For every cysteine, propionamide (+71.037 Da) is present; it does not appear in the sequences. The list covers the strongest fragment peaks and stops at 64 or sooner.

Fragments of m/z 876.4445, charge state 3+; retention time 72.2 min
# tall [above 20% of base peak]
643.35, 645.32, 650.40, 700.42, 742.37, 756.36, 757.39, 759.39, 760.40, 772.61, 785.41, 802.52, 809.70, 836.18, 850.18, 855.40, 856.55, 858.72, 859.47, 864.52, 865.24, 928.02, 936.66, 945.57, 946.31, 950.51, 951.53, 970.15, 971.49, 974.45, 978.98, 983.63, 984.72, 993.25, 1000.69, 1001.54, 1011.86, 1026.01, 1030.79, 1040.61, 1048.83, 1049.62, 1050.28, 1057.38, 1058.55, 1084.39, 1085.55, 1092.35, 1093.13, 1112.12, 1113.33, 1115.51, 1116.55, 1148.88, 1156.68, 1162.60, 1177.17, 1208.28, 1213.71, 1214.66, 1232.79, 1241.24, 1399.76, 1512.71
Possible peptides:
- ALMQAQLNTLEGEINELNNQQQK: secure
PTMs: none | Theoretical neutral mass: 2626.3021 Da | Precursor error: +3.6 ppm | Bonds covered: 15 of 22 | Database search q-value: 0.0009 | Neutral mass: 2626.312 Da
Ions assigned:
mz,ion
645.32,y5
759.39,y6
1001.54,y8
1115.51,y9
772.61,y13(2+)
936.66,y16(2+)
993.25,y17(2+)
1057.38,y18(2+)
1156.68,y20(2+)
643.35,b6
756.36,b7
971.49,b9
1213.71,b11
1399.76,b13
700.42,b13(2+)
1512.71,b14
1113.33,b20(2+)
1177.17,b21(2+)
1241.24,b22(2+)
742.37,y6-NH3
757.39,b7 isotope
760.40,y6 isotope
1116.55,y9 isotope
1214.66,b11 isotope

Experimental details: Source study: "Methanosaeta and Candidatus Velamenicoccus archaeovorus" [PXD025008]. Sample conditions: run type: fraction series; organism: Methanosaeta and Candidatus Velamenicoccus archaeovorus (enrichment culture); material: cells; medium: methanogenic medium with limonene as carbon source; fraction: gel slice 10. Digest: trypsin. Spectra from LTQ Orbitrap Velos, fragmentation method CID. Fragment m/z values are accurate only to about 0.5.